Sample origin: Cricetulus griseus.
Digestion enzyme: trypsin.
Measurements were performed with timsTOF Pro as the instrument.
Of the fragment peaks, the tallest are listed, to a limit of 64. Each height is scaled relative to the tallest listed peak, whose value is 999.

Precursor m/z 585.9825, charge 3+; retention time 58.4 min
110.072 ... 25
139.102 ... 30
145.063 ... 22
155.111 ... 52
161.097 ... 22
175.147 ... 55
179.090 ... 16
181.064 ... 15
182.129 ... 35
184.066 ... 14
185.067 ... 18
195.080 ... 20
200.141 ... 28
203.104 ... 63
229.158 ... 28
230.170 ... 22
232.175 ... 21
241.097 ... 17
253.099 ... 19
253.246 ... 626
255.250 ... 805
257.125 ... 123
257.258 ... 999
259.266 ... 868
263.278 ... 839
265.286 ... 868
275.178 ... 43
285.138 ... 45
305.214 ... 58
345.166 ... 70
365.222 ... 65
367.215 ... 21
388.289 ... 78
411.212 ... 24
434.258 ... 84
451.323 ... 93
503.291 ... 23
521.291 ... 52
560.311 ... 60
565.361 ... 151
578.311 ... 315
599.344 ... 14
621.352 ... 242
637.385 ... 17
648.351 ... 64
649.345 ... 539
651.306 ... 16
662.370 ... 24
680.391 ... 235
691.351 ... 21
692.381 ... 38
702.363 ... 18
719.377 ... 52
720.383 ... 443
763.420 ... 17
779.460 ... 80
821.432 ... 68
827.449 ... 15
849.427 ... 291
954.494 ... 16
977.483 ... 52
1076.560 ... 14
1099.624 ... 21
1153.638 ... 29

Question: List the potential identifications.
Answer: (tmtpro)-ESGAAEQVDNK(tmtpro) 99%

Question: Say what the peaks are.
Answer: 305.214 = intact tag; 434.258 = b_1; 451.323 = y_1; 521.291 = b_2; 560.311 = b_3-H2O; 565.361 = y_2; 578.311 = b_3; 621.352 = a_4; 649.345 = b_4; 662.370 = y_3-H2O; 680.391 = y_3; 702.363 = b_5-H2O; 720.383 = b_5; 779.460 = y_4; 821.432 = a_6; 849.427 = b_6; 977.483 = b_7; 1076.560 = b_8